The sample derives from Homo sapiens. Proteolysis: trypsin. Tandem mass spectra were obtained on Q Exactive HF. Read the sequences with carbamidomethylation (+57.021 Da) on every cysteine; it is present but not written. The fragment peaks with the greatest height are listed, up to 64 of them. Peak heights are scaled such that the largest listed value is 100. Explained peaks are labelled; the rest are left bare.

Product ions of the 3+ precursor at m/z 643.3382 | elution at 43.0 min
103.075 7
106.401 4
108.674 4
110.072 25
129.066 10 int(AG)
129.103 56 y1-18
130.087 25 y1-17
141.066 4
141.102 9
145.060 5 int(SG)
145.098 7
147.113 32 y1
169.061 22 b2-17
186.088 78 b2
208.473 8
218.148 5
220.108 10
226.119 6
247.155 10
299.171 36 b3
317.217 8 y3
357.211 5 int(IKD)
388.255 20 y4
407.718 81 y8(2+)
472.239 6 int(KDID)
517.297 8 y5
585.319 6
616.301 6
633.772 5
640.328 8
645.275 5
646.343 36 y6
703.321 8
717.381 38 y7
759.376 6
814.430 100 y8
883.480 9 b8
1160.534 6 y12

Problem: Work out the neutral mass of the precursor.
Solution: 1926.993 Da; that is (m/z − 1.00728) times 3.

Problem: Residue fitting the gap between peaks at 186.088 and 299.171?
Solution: The difference is 113.083, which corresponds to leucine or isoleucine (L/I), residue mass 113.084.

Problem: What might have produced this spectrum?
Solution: GQIIKDIDSGSPAEEAGLK 0.99

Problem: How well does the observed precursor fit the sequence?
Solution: +1.5 ppm, based on a calculated m/z of 643.3372.

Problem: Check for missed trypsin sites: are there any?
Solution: Number missed: 1, directly after K5.

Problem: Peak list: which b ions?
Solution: b2, b3 and b8.

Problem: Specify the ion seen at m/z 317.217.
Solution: The signal at m/z 317.217 is annotated y3: the last 3 residues (GLK), charge 1+.